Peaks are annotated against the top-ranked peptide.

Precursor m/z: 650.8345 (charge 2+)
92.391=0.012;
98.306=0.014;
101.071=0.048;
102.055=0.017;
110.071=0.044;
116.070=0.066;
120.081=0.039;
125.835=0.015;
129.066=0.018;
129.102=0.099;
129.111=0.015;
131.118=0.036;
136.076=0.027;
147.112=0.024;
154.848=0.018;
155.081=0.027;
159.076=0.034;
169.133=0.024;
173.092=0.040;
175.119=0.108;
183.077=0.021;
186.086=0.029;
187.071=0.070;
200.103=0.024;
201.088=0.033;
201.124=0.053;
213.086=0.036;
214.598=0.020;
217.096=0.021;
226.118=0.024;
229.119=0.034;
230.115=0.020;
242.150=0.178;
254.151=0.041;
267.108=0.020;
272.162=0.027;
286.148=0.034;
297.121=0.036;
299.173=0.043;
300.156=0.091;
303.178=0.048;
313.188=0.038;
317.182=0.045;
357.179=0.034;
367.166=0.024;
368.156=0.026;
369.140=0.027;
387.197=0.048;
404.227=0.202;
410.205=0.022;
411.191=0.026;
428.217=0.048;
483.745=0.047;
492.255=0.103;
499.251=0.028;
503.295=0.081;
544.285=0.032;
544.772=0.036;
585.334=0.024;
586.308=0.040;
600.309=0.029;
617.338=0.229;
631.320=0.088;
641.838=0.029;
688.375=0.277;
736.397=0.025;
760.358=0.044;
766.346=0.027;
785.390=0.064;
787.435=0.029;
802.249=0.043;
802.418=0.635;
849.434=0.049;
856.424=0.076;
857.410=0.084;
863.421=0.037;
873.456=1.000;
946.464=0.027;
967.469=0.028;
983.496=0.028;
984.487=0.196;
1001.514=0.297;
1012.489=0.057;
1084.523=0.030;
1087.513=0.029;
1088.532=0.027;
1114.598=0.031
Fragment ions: 175.12 (y1 +R); 303.18 (y2 +Q); 404.23 (y3 +T); 503.30 (y4 +V); 617.34 (y5 +N); 688.38 (y6 +A); 802.42 (y7 +N); 873.46 (y8 +A); 1001.51 (y9 +Q); 1114.60 (y10 +L); 187.07 (b2 +AD); 300.16 (b3 +L); 428.22 (b4 +Q); 499.25 (b5 +A); 286.15 (y2-NH3); 387.20 (y3-NH3); 600.31 (y5-NH3); 785.39 (y7-NH3); 856.42 (y8-NH3); 983.50 (y9-H2O); 984.49 (y9-NH3); 492.26 (y9-H2O 2+); 410.21 (b4-H2O); 411.19 (b4-NH3); 159.08 (a2); 272.16 (a3); 186.09 (int. AN); 200.10 (int. QA); 201.12 (int. VT); 229.12 (int. DL); 230.12 (int. TQ); 242.15 (int. LQ); 313.19 (int. LQA); 357.18 (int. DLQ); 101.07 (Q immonium)
Top candidate: ADLQANANVTQR
Certainty: confident
Competing matches: none found
Mods: none
Chemical formula: C52H89N19O20
Monoisotopic mass: 1299.6531 Da
Precursor mass error: +1.0 ppm
Matched intensity: 71%
Protein match: RNA helicase (TGME49_313240, S8EUA0)
Location: 601-612
Taxon: Toxoplasma gondii
Order not fixed by the main ion series: A1-D2

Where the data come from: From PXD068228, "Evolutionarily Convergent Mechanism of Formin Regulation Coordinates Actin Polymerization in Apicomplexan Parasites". Sample from Toxoplasma gondii ME49. Sample details: strain: ME49; extract: in-gel tryptic digest. The protein sample was treated with trypsin for digestion. Acquired on Orbitrap Eclipse.